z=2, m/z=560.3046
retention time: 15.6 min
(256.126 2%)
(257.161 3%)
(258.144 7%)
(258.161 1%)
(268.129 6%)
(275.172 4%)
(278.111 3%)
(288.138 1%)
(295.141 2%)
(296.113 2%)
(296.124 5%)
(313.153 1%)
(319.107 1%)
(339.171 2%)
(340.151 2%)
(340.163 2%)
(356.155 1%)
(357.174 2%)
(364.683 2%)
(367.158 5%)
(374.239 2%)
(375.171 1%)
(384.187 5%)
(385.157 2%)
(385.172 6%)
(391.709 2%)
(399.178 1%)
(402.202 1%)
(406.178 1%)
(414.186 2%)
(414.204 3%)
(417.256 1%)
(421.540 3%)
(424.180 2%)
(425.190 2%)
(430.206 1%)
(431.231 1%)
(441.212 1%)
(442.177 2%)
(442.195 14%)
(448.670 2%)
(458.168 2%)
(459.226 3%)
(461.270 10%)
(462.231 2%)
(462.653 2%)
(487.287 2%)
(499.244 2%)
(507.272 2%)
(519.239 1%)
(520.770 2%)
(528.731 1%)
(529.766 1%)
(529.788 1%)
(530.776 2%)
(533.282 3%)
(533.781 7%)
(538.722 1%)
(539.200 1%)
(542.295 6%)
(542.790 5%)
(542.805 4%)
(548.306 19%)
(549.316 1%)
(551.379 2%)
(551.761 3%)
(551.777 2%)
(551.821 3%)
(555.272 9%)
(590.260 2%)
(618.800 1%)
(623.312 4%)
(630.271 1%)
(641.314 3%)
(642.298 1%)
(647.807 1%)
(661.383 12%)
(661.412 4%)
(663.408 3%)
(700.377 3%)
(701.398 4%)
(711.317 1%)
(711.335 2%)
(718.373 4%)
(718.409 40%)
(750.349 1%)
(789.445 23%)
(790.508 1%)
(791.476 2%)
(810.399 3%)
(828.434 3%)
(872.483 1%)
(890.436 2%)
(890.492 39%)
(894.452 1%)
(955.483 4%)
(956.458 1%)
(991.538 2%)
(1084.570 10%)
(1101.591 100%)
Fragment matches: 275.17 -> y_2 | 374.24 -> y_3 | 461.27 -> y_4 | 548.31 -> y_5 | 661.38 -> y_6 | 718.41 -> y_7 | 789.45 -> y_8 | 890.49 -> y_9 | 991.54 -> y_10 | 402.20 -> b_4 | 459.23 -> b_5 | 257.16 -> y_2-H2O | 258.14 -> y_2-NH3 | 872.48 -> y_9-H2O | 313.15 -> b_3-H2O | 384.19 -> b_4-H2O | 385.17 -> b_4-NH3 | 441.21 -> b_5-H2O | 442.20 -> b_5-NH3 | 555.27 -> b_6-NH3 | 641.31 -> b_7-H2O | 642.30 -> b_7-NH3 | 955.48 -> b_10-H2O | 956.46 -> b_10-NH3
Match: QTTAGLSSVQK
Probability: 99%
Competing matches: none
PTMs: none; Calculated mass: 1118.5932 Da; Precursor mass error: +1.3 ppm; Cleavages seen: 9 of 10; Protein: Phospho-N-acetylmuramoyl-pentapeptide-transferase (mraY, B8H097); Location: 128-138; Species: Caulobacter vibrioides; Residues the ladder does not order: Q10-K11

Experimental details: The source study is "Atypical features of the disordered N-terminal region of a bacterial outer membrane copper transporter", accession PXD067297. The sample was prepared from Caulobacter vibrioides NA1000. Experimental condition: strain: NA1000; medium: PYE. Peptides were generated by digestion with trypsin. Instrument: timsTOF Pro.